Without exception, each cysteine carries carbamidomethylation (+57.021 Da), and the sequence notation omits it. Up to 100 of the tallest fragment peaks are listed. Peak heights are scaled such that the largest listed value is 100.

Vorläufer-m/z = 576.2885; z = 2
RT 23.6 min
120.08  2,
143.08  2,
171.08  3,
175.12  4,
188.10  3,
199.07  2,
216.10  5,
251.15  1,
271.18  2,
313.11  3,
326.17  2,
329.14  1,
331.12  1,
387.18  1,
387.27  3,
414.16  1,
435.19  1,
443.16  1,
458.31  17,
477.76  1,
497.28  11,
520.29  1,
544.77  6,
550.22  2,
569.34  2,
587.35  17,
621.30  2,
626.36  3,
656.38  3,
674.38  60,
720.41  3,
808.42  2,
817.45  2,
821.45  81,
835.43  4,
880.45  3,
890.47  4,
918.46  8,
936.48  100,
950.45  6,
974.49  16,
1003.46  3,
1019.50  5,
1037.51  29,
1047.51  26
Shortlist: {"NTDFSEAVLR": "99%"}
Mass error: +0.5 ppm | Explained intensity: 69% | Measured neutral mass: 1150.562 Da | Residues the ladder does not order: N1-T2, V8-L9
Ions assigned:
175.12 → y1
387.27 → y3
458.31 → y4
587.35 → y5
674.38 → y6
821.45 → y7
936.48 → y8
216.10 → b2
331.12 → b3
271.18 → y2-NH3
569.34 → y5-H2O
656.38 → y6-H2O
918.46 → y8-H2O
199.07 → b2-NH3
313.11 → b3-H2O
188.10 → a2
435.19 → int. FSEA
120.08 → imm(F)

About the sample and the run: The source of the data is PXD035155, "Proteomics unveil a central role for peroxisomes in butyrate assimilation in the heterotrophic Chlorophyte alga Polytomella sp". Sample organism: Polytomella sp. SAG 198.80. The sample: strain: SAG 198.80; material: cells; medium: HBP medium with butyrate (1 gC/L); time: exponential growth phase. Digestion was done with trypsin. The instrument in this experiment was Q Exactive HF.